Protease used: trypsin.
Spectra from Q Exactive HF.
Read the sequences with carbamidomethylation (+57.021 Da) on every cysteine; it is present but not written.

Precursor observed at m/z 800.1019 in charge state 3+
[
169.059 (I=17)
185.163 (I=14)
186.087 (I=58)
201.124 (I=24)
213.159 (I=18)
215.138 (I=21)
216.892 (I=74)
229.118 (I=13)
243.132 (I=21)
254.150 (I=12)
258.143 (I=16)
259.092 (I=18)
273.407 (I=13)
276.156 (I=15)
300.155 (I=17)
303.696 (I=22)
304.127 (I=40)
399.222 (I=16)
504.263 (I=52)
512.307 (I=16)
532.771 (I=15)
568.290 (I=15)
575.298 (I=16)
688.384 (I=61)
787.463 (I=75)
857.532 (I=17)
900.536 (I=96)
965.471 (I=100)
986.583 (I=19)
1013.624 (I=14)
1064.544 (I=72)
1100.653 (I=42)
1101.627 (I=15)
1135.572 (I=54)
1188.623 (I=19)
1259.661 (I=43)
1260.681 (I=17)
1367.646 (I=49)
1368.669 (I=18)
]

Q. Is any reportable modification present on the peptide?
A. No, nothing to report.

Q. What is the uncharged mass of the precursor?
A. It comes to 2397.284 Da, via (m/z − 1.00728) × 3.

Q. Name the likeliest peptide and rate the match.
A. KYGGFDSPIVAYSILVIADIEK (prob. 0.99)

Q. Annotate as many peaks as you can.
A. {"IV-CO internal": 185.163, "SI internal": 201.124, "IV internal": 213.159, "IE-CO internal": 215.138, "DI internal": 229.118, "IE internal": 243.132, "y2-H2O": 258.143, "y2": 276.156, "IAD internal": 300.155, "VIAD internal": 399.222, "y4": 504.263, "b10++": 532.771, "b11++": 568.290, "y5": 575.298, "y6": 688.384, "y7": 787.463, "y8": 900.536, "b9": 965.471, "y9": 1013.624, "b10": 1064.544, "y10": 1100.653, "b11": 1135.572, "b13-H2O": 1367.646}

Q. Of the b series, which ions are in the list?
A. b9, b10 and b11.

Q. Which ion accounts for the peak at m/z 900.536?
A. What appears at m/z 900.536 is y8, namely the last 8 residues (LVIADIEK), charge 1+.